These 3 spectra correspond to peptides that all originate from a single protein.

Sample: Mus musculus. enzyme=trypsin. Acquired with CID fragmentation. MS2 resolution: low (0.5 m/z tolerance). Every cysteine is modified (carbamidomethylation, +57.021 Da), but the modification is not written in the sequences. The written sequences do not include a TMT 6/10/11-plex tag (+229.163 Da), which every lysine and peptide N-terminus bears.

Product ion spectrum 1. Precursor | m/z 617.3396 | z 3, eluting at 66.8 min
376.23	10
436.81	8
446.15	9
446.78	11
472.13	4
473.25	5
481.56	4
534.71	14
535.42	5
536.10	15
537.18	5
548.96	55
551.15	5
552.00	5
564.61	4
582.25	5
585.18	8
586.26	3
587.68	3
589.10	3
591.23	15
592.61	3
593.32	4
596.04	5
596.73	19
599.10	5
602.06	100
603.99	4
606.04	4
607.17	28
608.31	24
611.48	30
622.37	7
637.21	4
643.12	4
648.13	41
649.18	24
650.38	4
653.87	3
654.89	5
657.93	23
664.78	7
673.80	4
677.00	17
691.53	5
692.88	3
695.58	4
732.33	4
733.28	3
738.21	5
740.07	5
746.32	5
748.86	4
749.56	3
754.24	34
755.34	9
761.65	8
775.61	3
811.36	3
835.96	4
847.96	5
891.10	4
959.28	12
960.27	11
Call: VGFDTPLHFACK (0.99)
Peak labels: 602.06: y8^2+, 548.96: b8^2+, 648.13: b4, 754.24: y4, 611.48: precursor-H2O^3+, 607.17: y3, 657.93: b10^2+, 536.10: y2, 959.28: b7, 376.23: y1, 446.15: y5^2+, 755.34: y4 iso1, 761.65: y11^2+, 551.15: y7^2+, 537.18: y2 iso1

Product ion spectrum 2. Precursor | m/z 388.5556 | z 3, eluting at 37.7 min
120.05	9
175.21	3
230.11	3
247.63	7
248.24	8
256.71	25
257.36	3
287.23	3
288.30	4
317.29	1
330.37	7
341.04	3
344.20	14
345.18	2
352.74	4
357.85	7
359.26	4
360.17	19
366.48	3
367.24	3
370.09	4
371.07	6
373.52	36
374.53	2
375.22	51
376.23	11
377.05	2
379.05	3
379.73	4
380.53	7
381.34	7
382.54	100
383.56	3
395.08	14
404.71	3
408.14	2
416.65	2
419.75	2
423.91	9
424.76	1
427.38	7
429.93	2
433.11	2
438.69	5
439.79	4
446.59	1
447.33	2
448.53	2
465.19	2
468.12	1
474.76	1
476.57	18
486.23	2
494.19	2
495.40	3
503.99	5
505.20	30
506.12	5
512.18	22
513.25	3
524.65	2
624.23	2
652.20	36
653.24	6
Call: AGFFHSIR (0.98)
Peak labels: 382.54: precursor-H2O^3+, 375.22: y3, 652.20: b4, 505.20: b3, 256.71: y4^2+, 512.18: y4, 376.23: y3 iso1, 120.05: F immonium, 653.24: b4 iso1, 506.12: b3 iso1, 513.25: y4 iso1

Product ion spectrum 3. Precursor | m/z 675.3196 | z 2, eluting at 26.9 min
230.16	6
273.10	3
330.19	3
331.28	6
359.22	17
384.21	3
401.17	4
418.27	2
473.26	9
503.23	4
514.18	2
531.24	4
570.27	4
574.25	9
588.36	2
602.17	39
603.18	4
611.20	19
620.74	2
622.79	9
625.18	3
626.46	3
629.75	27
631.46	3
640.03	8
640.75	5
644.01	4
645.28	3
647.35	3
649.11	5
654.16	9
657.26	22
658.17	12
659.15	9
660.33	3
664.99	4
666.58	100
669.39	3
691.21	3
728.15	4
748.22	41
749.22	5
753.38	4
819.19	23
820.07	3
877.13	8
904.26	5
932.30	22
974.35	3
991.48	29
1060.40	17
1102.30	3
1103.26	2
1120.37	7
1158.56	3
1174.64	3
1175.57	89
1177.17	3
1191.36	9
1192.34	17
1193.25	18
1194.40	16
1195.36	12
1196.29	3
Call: ENEGCLQDR (0.99)
Peak labels: 666.58: precursor-H2O^2+, 1175.57: b8, 748.22: y6, 602.17: b3, 991.48: y8, 819.19: b5, 932.30: b6, 359.22: b1, 1060.40: b7, 473.26: b2, 574.25: a3, 877.13: y7, 749.22: y6 iso1, 603.18: b3 iso1, 531.24: y4, 691.21: y5, 273.10: y2-NH3, 820.07: b5 iso1, 974.35: y8-NH3, 514.18: y4-NH3, 418.27: y3

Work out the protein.
Ankyrin repeat and LEM domain-containing protein 2 (Ankle2, Q6P1H6).

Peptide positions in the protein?
VGFDTPLHFACK (418-429), AGFFHSIR (554-561), ENEGCLQDR (625-633).

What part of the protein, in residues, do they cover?
Sequence coverage is 3% (29 of 964 residues).